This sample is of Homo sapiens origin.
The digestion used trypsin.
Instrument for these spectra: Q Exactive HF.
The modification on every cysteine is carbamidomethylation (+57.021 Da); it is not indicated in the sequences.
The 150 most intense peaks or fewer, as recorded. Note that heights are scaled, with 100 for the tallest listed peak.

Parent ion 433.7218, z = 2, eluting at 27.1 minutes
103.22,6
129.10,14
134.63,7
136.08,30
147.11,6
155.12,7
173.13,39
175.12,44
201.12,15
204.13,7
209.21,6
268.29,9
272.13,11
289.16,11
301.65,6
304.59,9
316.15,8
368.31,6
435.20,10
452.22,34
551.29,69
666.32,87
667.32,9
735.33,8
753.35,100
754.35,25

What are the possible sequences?
LSDVYNR
Estimated confidence: 99%

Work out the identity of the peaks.
136.08 [Y immonium], 173.13 [a2], 175.12 [y1], 201.12 [b2], 272.13 [y2-NH3], 289.16 [y2], 316.15 [b3], 452.22 [y3], 551.29 [y4], 666.32 [y5], 667.32 [y5 M+1], 753.35 [y6], 754.35 [y6 M+1]

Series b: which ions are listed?
b2 and b3.

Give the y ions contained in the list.
y1, y2, y3, y4, y5 and y6.